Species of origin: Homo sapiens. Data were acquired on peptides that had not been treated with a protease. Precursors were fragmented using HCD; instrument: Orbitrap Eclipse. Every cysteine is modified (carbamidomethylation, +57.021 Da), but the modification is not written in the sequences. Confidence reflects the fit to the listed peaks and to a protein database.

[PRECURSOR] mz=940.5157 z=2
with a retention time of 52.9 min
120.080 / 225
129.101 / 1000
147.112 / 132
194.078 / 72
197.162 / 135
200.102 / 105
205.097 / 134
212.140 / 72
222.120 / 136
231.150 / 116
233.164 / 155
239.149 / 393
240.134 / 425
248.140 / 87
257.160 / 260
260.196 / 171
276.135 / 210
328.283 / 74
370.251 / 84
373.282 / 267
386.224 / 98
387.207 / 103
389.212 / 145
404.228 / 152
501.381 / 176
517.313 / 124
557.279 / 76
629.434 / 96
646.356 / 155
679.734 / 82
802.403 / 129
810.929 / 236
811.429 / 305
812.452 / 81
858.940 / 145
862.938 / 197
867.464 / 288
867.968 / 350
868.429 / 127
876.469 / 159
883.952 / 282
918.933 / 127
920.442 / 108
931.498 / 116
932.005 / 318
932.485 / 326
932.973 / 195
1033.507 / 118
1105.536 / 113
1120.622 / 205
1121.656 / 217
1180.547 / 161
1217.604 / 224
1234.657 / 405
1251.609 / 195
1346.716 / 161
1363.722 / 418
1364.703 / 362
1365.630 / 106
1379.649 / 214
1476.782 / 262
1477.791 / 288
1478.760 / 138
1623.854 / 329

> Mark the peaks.
147.112 (y(1)), 260.196 (y(2)), 373.282 (y(3)), 501.381 (y(4)), 629.434 (y(5)), 1120.622 (y(10)), 1234.657 (y(11)), 1363.722 (y(12)), 1476.782 (y(13)), 1623.854 (y(14)), 812.452 (y(14)^2), 876.469 (y(15)^2), 257.160 (b(2)), 404.228 (b(3)), 517.313 (b(4)), 646.356 (b(5)), 1033.507 (b(9)), 1180.547 (b(10)), 1251.609 (b(11)), 1379.649 (b(12)), 810.929 (b(14)^2), 867.464 (b(15)^2), 129.101 (y(1)-H2O), 1346.716 (y(12)-NH3), 867.968 (y(15)-NH3^2), 239.149 (b(2)-H2O), 240.134 (b(2)-NH3), 386.224 (b(3)-H2O), 387.207 (b(3)-NH3), 802.403 (b(14)-NH3^2), 858.940 (b(15)-NH3^2), 931.498 (precursor-H2O^2), 932.005 (precursor-NH3^2), 200.102 (internal AQ), 248.140 (internal QF-CO), 276.135 (internal QF), 120.080 (immonium F), 811.429 (b(14)^2 M+1), 1477.791 (y(13) M+1)

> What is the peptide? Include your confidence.
KQFIENGSEFAQKLLK
Confidence in the match: 0.99

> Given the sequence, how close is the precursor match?
The error is -1.9 ppm, given a calculated m/z of 940.5175.

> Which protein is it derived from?
Extracellular glycoprotein lacritin (LACRT, Q9GZZ8), residues 114 to 129.